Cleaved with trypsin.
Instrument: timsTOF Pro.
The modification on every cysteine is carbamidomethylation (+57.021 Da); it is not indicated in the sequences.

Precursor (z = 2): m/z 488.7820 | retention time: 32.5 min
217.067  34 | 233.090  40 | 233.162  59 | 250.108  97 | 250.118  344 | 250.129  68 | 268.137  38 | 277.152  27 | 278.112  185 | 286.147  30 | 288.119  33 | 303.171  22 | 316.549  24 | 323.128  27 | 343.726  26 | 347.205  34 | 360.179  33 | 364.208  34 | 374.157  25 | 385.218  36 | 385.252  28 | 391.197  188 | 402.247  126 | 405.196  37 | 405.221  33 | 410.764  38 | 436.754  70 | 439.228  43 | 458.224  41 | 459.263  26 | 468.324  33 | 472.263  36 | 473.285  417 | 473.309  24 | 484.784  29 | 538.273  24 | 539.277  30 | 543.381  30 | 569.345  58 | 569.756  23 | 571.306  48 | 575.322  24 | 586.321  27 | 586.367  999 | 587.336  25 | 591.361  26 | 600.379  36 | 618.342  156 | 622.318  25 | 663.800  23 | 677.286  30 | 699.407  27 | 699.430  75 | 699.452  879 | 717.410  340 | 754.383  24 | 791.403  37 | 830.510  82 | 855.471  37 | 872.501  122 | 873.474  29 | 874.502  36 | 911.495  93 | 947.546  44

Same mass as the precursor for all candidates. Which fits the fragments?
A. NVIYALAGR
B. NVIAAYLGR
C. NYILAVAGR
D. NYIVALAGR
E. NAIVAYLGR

NYILAVAGR, option C. Count the b and y ions that match: 0 for A, 0 for B, 7 for C, 4 for D and 0 for E.

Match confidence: 0.99
Ions assigned:
a2	250.12
b2	278.11
y3-NH3	286.15
y4-NH3	385.22
b3	391.20
y4	402.25
y5	473.29
y6-NH3	569.35
b5	575.32
y6	586.37
y7	699.45